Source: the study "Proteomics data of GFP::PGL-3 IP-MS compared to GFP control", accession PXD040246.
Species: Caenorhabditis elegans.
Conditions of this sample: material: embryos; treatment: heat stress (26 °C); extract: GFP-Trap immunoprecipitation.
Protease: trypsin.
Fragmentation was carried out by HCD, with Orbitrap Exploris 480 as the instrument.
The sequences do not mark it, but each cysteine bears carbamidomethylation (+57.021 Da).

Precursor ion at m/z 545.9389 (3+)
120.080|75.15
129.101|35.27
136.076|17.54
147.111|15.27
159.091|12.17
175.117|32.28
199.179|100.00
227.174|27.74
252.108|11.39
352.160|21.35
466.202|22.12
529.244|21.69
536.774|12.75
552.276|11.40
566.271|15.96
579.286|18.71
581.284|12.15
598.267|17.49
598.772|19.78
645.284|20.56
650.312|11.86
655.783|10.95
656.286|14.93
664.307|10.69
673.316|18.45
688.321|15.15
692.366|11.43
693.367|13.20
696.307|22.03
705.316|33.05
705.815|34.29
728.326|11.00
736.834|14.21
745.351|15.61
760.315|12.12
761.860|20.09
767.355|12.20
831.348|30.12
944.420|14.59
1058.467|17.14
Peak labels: 147.111 y1, 645.284 y5, 760.315 y6, 831.348 y7, 944.420 y8, 1058.467 y9, 598.267 y10^2+, 655.783 y11^2+, 705.316 y12^2+, 761.860 y13^2+, 227.174 b2, 692.366 b6, 745.351 b13^2+, 129.101 y1-H2O, 159.091 y3-H2O^2+, 581.284 y5-CH4SO, 767.355 y7-CH4SO, 566.271 y10-CH4SO^2+, 673.316 y12-CH4SO^2+, 696.307 y12-H2O^2+, 736.834 b13-NH3^2+, 199.179 a2, 252.108 internal HN, 352.160 internal VDH, 466.202 internal VDHN, 136.076 Imm-Y, 598.772 y10^2+ isotope, 656.286 y11^2+ isotope, 705.815 y12^2+ isotope
Possible identities: {"LIVDHNIADYM[Oxidation]TSK": "99%"}
Modifications: oxidation on M11
Chemical formula: C71H114N18O24S
Precursor mass error: -1.5 ppm
Cleavages seen: 10 of 13
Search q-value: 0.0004
From protein: Pre-mRNA-splicing factor 8 homolog (prp-8, P34369)
Stretches of unproven order: Y10-S13